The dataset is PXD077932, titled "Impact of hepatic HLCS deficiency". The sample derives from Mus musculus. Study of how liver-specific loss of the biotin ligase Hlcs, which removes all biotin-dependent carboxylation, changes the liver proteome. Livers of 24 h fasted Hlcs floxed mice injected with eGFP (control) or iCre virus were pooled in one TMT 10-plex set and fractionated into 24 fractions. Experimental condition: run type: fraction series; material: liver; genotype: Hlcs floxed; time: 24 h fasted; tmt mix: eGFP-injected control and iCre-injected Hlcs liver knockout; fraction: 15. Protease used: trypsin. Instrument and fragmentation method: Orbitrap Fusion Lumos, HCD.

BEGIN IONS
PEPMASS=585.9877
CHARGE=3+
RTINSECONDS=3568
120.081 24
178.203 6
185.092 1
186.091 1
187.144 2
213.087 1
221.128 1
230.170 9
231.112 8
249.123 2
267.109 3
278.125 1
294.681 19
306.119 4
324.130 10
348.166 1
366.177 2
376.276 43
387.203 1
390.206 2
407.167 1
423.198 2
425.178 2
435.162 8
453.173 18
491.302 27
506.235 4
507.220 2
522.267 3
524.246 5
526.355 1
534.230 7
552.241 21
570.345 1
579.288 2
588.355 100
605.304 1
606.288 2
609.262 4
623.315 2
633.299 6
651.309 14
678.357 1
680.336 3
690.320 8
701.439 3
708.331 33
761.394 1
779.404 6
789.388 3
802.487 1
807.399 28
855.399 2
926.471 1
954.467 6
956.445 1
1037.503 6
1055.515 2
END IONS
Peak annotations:
376.276,y1+ +K[TMT6plex]
491.302,y2+ +D
588.355,y3+ +P
294.681,y3++
701.439,y4+ +I
802.487,y5+ +T
324.130,b3+ +EGH
453.173,b4+ +E
552.241,b5+ +V
651.309,b6+ +V
708.331,b7+ +G
807.399,b8+ +V
954.467,b9+ +F
1055.515,b10+ +T
570.345,y3-H2O+
306.119,b3-H2O+
435.162,b4-H2O+
534.230,b5-H2O+
633.299,b6-H2O+
690.320,b7-H2O+
789.388,b8-H2O+
1037.503,b10-H2O+
425.178,a4+
524.246,a5+
623.315,a6+
680.336,a7+
779.404,a8+
926.471,a9+
185.092,int PD-CO
213.087,int PD
221.128,int FT-CO
231.112,int FT-H2O
249.123,int FT
267.109,int HE
348.166,int HEV-H2O
366.177,int HEV
423.198,int GHEV
120.081,Imm-F
230.170,whole tag
Sequence: EGHEVVGVFTIPDK[TMT6plex] (very strong, 99%)
Chemical formula: C77[13C]4H127N18[15N]O24
Calculated mass: 1754.9406 Da
Matched intensity: 92%
Cleavages seen: 11 of 13
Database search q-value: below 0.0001
Precursor neutral mass: 1754.941 Da